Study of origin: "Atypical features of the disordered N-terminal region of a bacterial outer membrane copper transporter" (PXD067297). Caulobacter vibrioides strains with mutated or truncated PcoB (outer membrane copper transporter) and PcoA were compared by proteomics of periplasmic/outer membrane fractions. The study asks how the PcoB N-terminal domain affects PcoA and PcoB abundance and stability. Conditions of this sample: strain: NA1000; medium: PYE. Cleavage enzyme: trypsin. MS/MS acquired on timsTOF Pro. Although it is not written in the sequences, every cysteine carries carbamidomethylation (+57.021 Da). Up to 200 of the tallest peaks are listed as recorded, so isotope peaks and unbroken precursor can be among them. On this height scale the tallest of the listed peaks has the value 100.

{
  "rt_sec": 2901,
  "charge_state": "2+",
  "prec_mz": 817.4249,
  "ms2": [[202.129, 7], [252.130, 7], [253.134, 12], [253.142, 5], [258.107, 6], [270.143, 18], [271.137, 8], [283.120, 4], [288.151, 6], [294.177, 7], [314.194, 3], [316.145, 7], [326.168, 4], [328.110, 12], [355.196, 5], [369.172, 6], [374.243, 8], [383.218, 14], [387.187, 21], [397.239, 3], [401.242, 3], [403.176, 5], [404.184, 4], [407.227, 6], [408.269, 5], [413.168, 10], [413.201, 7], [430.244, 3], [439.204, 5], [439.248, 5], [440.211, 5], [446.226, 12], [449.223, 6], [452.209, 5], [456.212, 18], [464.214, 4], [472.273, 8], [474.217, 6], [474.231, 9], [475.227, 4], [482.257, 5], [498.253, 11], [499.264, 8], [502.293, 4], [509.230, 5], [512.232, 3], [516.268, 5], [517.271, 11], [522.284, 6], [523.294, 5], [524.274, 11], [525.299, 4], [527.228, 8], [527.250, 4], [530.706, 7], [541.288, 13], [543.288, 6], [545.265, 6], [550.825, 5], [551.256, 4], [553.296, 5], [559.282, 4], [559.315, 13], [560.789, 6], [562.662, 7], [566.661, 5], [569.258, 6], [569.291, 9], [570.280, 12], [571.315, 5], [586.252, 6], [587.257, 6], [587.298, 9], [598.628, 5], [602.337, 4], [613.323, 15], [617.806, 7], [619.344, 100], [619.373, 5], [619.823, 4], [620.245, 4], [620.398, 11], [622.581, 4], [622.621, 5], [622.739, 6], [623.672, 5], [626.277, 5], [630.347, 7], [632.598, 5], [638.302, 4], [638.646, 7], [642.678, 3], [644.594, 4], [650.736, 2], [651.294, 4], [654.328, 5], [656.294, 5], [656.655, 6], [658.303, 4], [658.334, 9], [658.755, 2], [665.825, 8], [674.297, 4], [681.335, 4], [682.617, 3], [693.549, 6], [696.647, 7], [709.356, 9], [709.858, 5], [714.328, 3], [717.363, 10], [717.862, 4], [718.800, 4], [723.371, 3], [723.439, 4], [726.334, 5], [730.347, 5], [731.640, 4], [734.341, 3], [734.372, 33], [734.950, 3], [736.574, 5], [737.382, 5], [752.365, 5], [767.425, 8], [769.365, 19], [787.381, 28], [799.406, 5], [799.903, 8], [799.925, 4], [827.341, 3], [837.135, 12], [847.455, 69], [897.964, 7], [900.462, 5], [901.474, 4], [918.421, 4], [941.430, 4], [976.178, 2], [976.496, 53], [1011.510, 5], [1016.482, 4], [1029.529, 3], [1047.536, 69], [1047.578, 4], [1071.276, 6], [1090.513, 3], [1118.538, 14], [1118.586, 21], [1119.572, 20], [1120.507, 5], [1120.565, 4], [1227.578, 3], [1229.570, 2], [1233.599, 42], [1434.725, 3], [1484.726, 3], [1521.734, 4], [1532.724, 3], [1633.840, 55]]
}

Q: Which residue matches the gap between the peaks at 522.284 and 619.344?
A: For a gap of 97.060, the match is proline (P), with residue mass 97.053.

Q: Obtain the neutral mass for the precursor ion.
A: Multiplying (m/z − 1.00728) by 2 gives a neutral mass of 1632.835 Da.

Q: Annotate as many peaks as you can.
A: 258.107 internal DAA, 270.143 b3-H2O, 288.151 b3, 294.177 y2, 326.168 internal IDP, 387.187 internal SIDA, 401.242 b4, 498.253 b5-H2O, 516.268 b5, 522.284 y4, 524.274 y9++, 569.291 b6-H2O, 587.298 b6, 619.344 y5, 630.347 a7, 658.334 b7, 717.363 y13++, 717.862 y13++ isotope, 734.372 y6, 752.365 y14-NH3++, 769.365 b8-H2O, 787.381 b8, 847.455 y7, 900.462 b9, 976.496 y8, 1029.529 y9-H2O, 1047.536 y9, 1118.586 y10, 1227.578 b12, 1233.599 y11

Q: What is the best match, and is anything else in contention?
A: LSSIDAAEIDPDLFK, probability 0.90

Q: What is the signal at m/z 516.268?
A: That peak, m/z 516.268, is b5: the first 5 residues (LSSID), charge 1+.

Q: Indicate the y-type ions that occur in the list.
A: y2, y4, y5, y6, y7, y8, y9, y10, y11 and y13.

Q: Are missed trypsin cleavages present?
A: Missed sites: 0.

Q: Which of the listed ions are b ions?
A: b3, b4, b5, b6, b7, b8, b9 and b12.